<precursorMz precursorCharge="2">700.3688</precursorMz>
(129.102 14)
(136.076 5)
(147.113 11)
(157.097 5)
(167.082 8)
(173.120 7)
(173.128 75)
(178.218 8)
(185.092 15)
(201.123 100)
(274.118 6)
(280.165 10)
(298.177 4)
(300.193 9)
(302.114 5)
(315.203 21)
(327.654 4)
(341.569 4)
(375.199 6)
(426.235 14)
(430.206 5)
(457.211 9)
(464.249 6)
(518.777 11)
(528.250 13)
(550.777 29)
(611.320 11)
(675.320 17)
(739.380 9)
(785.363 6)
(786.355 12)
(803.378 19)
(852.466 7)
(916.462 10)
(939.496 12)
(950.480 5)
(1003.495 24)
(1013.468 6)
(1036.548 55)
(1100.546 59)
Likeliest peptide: SIVPSIQFAM[Oxidation]YK
Conf.: almost certain, 99%
Calculated mass: 1398.7217 Da; Precursor mass error: +0.9 ppm; Bond coverage: 9 of 11; Protein's organism: Flavobacterium johnsoniae; Stretches of unproven order: S1-I2, M10-Y11
Fragment ions: 147.113: y1, 457.211: y3, 528.250: y4, 675.320: y5, 803.378: y6, 916.462: y7, 1003.495: y8, 1100.546: y9, 550.777: y9^2, 201.123: b2, 300.193: b3, 129.102: y1-H2O, 464.249: y4-CH4SO, 611.320: y5-CH4SO, 739.380: y6-CH4SO, 786.355: y6-NH3, 852.466: y7-CH4SO, 939.496: y8-CH4SO, 1036.548: y9-CH4SO, 518.777: y9-CH4SO^2, 173.128: a2, 157.097: PS-CO internal, 167.082: PS-H2O internal, 185.092: PS internal, 280.165: PSI-H2O internal, 298.177: PSI internal, 426.235: PSIQ internal, 136.076: imm Y

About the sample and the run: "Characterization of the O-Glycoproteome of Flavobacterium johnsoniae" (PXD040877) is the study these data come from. Sample organism: Flavobacterium johnsoniae UW101. Conditions of this sample: strain: UW101; extract: SDS-PAGE gel bands, trypsin digest. The protease used was trypsin. Measurements were performed with Orbitrap Fusion Lumos as the instrument.